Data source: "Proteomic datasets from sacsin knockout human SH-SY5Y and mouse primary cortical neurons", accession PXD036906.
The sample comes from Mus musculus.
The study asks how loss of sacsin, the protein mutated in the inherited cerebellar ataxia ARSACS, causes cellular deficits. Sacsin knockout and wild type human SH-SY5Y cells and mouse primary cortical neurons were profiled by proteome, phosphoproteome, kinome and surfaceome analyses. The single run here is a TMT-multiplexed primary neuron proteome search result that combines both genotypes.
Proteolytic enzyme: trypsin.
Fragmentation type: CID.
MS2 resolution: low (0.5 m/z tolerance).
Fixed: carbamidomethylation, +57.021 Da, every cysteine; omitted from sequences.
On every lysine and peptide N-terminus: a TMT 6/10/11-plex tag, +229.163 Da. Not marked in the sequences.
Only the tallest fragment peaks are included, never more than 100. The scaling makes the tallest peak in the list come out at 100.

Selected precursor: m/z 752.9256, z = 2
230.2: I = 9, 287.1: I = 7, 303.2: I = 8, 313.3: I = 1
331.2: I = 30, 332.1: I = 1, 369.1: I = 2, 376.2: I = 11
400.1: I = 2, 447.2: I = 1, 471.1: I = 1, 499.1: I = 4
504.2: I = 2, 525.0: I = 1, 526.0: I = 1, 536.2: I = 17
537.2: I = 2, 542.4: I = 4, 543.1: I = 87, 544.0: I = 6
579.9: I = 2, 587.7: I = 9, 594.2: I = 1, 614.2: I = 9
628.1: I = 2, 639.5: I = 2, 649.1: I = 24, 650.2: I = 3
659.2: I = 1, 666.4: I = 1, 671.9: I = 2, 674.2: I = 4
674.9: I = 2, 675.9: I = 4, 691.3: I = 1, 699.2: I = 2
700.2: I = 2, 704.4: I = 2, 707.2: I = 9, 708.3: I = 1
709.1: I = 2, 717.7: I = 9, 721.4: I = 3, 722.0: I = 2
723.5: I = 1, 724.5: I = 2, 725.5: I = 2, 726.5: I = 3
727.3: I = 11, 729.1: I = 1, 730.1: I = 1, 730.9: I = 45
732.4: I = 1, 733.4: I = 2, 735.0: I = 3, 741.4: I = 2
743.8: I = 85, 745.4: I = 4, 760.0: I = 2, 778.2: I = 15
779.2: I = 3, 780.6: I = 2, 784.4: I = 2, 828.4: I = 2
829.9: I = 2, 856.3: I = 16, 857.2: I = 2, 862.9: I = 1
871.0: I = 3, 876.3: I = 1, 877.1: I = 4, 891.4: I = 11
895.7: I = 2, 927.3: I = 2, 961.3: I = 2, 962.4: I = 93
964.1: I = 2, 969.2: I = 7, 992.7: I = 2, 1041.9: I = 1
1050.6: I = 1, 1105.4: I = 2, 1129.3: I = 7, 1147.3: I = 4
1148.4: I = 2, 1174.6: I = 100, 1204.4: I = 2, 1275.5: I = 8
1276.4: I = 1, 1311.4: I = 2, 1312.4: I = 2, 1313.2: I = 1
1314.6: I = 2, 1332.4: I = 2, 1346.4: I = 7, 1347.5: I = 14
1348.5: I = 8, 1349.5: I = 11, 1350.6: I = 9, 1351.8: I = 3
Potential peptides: {"TPDAIELCK": "confident"}
Modified residues: only the fixed ones
Formula: C60[13C]8H115N13[15N]2O20S
Monoisotopic mass: 1503.8373 Da
Precursor mass error: -0.4 ppm
Matched intensity: 67%
Cleavages seen: 7 of 8
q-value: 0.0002
Measured neutral mass: 1503.837 Da
Stretches of unproven order: P2-D3
Explained peaks: 376.2 y1, 536.2 y2, 649.1 y3, 778.2 y4, 891.4 y5, 962.4 y6, 1174.6 y8, 587.7 y8^2, 331.2 b1, 543.1 b3, 614.2 b4, 727.3 b5, 856.3 b6, 1129.3 b8, 303.2 a1, 699.2 a5, 828.4 a6, 743.8 p-H2O^2, 537.2 y2 M+1, 544.0 b3 M+1, 650.2 y3 M+1, 779.2 y4 M+1, 857.2 b6 M+1